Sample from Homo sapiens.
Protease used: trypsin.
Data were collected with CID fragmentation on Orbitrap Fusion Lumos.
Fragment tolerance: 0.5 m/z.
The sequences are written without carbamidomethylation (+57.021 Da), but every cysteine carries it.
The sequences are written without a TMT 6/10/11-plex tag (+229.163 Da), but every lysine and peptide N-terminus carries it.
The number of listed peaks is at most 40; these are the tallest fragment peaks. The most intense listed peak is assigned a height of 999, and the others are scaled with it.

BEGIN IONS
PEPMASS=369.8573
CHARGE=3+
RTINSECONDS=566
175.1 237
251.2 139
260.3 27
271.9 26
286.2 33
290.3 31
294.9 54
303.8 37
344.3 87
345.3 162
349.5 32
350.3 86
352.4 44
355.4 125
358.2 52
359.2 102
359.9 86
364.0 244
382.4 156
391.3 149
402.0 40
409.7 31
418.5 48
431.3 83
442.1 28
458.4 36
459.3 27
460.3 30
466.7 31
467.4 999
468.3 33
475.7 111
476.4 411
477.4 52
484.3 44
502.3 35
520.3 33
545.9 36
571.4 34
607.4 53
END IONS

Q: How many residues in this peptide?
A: 7 amino acid residues.

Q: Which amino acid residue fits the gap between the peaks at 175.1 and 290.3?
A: The gap comes to 115.2. The residue that fits is aspartate (D), residue mass 115.0.

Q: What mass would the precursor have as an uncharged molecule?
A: First m/z − 1.00728, then × 3: 1106.550 Da.

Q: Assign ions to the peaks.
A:
175.1: y1
251.2: b2²⁺
290.3: y2
345.3: b1
350.3: b4-H2O²⁺
359.2: b4²⁺
364.0: parent-H2O³⁺
382.4: y6²⁺
391.3: y3
467.4: b6²⁺
484.3: b2-NH3
520.3: y4
571.4: b3-NH3
607.4: y5

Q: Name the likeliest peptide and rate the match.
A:
1) DRSETDR: 99%

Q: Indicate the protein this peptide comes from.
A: Probable ATP-dependent RNA helicase DDX17 (DDX17, Q92841), residues 604 to 610.

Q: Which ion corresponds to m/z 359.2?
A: You are looking at b4²⁺ at m/z 359.2, which corresponds to the first 4 residues (DRSE), charge 2+.

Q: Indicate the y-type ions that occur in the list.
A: y1, y2, y3, y4, y5 and y6.

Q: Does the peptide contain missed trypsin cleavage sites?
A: 1 found, after R2.